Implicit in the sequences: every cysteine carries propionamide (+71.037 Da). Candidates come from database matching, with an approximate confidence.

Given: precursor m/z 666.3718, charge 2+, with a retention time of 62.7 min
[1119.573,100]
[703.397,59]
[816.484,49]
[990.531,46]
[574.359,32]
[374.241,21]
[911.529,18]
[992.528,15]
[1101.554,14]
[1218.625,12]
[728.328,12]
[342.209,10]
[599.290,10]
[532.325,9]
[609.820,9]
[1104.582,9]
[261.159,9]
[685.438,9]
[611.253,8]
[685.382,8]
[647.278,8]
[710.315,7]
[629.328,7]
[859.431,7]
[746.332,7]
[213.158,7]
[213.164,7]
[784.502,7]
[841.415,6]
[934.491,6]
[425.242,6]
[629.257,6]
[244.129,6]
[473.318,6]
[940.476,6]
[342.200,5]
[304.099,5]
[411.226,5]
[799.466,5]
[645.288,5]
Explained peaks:
- 213.158: b2
- 244.129: y2-NH3
- 261.159: y2
- 342.200: b3
- 374.241: y3
- 574.359: y5
- 609.820: y10(2+)
- 629.328: b5
- 685.382: y6-H2O
- 703.397: y6
- 799.466: y7-NH3
- 816.484: y7
- 841.415: b7-H2O
- 859.431: b7
- 940.476: b8-H2O
- 990.531: y8
- 1101.554: y9-H2O
- 1119.573: y9
- 1218.625: y10
Candidate sequences:
- LVECLETVLNK [confident]
Modifications: only the fixed ones
Formula: C58H102N14O19S
Theoretical neutral mass: 1330.7166 Da
Share of listed intensity explained: 70%
Backbone bonds with an ion: 9 of 10
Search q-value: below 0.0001
Taxon: Homo sapiens
Measured neutral mass: 1330.729 Da
Order not shown by the fragments: N10-K11

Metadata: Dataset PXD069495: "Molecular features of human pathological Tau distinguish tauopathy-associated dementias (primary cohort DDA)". organism=Homo sapiens. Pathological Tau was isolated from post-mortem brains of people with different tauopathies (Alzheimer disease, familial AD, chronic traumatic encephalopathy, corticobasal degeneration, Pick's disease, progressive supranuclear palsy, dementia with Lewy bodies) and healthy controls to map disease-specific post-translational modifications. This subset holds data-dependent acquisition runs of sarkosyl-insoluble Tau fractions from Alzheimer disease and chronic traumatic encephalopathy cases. Experimental condition: material: cerebral cortex; clinical group: chronic traumatic encephalopathy; extract: sarkosyl-insoluble fraction. The digestion used trypsin. Measurements were performed with timsTOF Pro as the instrument.